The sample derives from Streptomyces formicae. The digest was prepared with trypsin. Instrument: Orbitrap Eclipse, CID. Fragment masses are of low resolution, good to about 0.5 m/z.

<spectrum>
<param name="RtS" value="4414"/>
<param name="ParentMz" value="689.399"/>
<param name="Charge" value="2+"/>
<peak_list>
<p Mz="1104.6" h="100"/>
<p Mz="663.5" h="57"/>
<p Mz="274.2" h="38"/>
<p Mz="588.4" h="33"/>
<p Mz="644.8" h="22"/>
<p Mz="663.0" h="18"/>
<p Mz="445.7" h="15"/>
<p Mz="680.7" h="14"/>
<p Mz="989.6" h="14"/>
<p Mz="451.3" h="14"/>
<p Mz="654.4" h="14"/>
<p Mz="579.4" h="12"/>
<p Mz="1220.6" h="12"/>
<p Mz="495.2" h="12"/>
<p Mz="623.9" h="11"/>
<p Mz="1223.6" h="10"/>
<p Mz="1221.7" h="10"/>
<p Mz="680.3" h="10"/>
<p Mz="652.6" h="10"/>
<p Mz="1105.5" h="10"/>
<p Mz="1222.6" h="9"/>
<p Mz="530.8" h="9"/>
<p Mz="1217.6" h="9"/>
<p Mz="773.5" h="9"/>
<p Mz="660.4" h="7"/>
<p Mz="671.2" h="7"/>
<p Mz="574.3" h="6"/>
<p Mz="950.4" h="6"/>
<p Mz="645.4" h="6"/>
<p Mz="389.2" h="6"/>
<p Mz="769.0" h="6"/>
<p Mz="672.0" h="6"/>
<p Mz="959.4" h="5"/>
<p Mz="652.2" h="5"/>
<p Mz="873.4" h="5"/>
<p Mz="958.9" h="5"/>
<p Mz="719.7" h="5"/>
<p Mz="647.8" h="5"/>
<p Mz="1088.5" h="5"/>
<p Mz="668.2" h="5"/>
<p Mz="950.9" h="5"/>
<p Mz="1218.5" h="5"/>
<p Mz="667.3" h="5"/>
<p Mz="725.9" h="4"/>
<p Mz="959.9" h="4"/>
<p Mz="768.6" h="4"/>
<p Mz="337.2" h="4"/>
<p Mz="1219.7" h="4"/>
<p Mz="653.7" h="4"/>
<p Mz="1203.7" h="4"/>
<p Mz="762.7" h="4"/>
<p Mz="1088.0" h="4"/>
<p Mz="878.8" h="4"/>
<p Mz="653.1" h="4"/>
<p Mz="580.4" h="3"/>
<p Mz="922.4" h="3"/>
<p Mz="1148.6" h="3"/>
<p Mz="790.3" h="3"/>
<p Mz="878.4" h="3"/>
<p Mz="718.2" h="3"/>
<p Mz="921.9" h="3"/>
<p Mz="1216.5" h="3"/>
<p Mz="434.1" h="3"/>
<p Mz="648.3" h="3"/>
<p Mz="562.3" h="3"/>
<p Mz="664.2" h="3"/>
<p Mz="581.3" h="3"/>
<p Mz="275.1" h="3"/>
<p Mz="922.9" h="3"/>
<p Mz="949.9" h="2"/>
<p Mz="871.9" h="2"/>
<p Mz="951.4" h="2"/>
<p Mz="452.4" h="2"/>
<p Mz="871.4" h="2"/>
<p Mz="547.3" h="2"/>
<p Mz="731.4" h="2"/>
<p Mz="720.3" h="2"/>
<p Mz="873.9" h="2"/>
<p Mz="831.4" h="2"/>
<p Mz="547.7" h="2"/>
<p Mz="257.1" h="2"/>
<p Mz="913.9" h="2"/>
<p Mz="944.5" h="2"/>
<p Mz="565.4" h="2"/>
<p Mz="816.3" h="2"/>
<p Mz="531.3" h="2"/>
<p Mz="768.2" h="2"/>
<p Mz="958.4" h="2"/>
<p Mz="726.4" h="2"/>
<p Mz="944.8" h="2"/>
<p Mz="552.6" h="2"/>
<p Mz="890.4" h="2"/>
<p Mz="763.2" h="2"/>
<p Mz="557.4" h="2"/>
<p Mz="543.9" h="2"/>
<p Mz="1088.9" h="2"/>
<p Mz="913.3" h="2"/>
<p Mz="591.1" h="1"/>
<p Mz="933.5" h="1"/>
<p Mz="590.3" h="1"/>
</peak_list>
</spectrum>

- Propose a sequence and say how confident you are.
  [+304.2071]-ELLLTDDVR
ID confidence: 0.99

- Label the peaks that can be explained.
  274.2 y2, 389.2 y3, 831.4 y7, 434.1 b1, 547.3 b2, 660.4 b3, 773.5 b4, 989.6 b6, 1104.6 b7, 1203.7 b8, 680.7 precursor-H2O(2+), 1105.5 b7 isotope

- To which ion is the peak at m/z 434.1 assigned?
  m/z 434.1, ion b1, the first residue (E), charge 1+.

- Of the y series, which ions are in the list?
  y2, y3 and y7.